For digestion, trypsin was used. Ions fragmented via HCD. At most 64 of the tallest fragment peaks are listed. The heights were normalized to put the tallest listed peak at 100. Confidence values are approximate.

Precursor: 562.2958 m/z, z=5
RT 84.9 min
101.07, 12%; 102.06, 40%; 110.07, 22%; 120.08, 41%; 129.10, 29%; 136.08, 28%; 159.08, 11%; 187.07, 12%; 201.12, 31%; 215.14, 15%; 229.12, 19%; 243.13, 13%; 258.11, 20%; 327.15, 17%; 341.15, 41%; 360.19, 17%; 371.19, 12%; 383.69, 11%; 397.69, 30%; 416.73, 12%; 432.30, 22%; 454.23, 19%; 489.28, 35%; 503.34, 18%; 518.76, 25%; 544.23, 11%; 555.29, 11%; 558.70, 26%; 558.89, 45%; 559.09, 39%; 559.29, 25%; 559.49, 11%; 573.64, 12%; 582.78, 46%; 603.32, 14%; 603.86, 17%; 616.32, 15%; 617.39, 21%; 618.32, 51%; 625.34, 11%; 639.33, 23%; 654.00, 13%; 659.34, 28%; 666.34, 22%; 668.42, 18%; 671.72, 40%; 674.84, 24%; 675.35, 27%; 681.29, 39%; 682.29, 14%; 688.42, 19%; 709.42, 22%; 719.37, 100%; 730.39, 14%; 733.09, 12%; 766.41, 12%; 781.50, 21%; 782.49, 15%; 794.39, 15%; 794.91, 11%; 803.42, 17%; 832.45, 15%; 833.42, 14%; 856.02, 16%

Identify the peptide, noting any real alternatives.
EREEHLLEQLAKLEQELTEGREK
Confidence: 99%

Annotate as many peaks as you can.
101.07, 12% Imm-Q; 102.06, 40% a1; 110.07, 22% Imm-H; 120.08, 41% unknown; 129.10, 29% y1-H2O; 136.08, 28% unknown; 159.08, 11% int EG-CO; 187.07, 12% int EG; 201.12, 31% unknown; 215.14, 15% int LT; 229.12, 19% unknown; 243.13, 13% int LE; 258.11, 20% int EQ; 327.15, 17% unknown; 341.15, 41% b5++; 360.19, 17% y6++; 371.19, 12% int LEQ; 383.69, 11% unknown; 397.69, 30% b6++; 416.73, 12% y7++; 432.30, 22% unknown; 454.23, 19% b7++; 489.28, 35% y4; 503.34, 18% unknown; 518.76, 25% b8++; 544.23, 11% unknown; 555.29, 11% unknown; 558.70, 26% precursor-H2O^5; 558.89, 45% precursor-NH3^5; 559.09, 39% precursor-NH3^5 isotope; 559.29, 25% precursor-NH3^5 2nd isotope; 559.49, 11% precursor-NH3^5 3rd isotope; 573.64, 12% b14+++; 582.78, 46% b9++; 603.32, 14% unknown; 603.86, 17% unknown; 616.32, 15% b15+++; 617.39, 21% unknown; 618.32, 51% y5; 625.34, 11% unknown; 639.33, 23% b10++; 654.00, 13% unknown; 659.34, 28% b16+++; 666.34, 22% y11++; 668.42, 18% unknown; 671.72, 40% unknown; 674.84, 24% b11++; 675.35, 27% b11++ isotope; 681.29, 39% b5; 682.29, 14% unknown; 688.42, 19% unknown; 709.42, 22% unknown; 719.37, 100% y6; 730.39, 14% y12++; 733.09, 12% unknown; 766.41, 12% unknown; 781.50, 21% unknown; 782.49, 15% unknown; 794.39, 15% unknown; 794.91, 11% unknown; 803.42, 17% unknown; 832.45, 15% y7; 833.42, 14% unknown; 856.02, 16% unknown

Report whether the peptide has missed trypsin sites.
Missed sites: 3, after R2, K12 and R21.

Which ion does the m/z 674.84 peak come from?
m/z 674.84, ion b11++, the first 11 residues (EREEHLLEQLA), charge 2+.

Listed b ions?
b5, b6, b7, b8, b9, b10, b11, b14, b15 and b16.

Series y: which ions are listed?
y4, y5, y6, y7, y11 and y12.